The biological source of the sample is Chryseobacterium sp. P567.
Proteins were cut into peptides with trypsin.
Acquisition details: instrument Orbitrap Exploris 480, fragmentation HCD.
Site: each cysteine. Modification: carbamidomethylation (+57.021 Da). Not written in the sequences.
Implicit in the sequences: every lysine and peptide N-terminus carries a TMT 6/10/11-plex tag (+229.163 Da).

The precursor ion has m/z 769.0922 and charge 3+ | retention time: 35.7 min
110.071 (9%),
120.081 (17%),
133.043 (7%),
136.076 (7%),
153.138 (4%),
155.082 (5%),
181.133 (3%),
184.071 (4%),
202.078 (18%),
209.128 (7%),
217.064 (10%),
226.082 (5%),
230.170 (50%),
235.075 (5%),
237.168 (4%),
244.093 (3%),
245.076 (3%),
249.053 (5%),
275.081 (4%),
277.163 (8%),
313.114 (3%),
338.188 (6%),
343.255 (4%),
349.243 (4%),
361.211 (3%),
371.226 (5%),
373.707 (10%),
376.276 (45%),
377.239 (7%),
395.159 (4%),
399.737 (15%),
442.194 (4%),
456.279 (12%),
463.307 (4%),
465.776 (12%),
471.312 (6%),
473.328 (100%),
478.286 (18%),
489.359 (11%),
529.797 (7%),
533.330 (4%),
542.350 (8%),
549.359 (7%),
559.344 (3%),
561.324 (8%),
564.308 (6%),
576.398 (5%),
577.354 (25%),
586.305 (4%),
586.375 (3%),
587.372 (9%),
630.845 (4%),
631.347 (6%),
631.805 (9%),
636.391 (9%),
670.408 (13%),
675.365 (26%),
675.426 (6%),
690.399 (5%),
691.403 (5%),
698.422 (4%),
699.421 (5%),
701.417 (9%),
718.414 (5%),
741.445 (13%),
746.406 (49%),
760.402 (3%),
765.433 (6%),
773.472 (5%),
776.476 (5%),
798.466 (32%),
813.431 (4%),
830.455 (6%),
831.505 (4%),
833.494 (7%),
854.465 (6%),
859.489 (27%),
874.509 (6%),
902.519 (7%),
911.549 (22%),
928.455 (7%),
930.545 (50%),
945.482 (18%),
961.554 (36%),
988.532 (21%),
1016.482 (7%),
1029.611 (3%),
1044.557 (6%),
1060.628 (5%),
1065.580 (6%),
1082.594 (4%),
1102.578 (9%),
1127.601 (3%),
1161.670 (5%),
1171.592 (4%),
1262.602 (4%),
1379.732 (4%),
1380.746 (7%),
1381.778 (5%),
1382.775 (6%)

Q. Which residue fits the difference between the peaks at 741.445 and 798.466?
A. A gap of 57.021 fits glycine (G), residue mass 57.021.

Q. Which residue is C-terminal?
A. Lysine, i.e. K.

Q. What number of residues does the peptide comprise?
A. Its length is 18 residues.

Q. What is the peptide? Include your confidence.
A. QIAQAGLM[+15.9949]SMVPGTGEIK - 95%

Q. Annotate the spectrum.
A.
230.17  tag ion
376.28  y1
442.19  PGTGE internal
465.78  y7++
471.31  b2
489.36  y2
542.35  b3
670.41  b4
675.43  y4
741.45  b5
776.48  y5
798.47  b6
833.49  y6
911.55  b7
930.55  y7
1029.61  y8
1127.60  b9-H2O

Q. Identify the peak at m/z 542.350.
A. Ion b3 is the peak at m/z 542.350: the first 3 residues (QIA), charge 1+.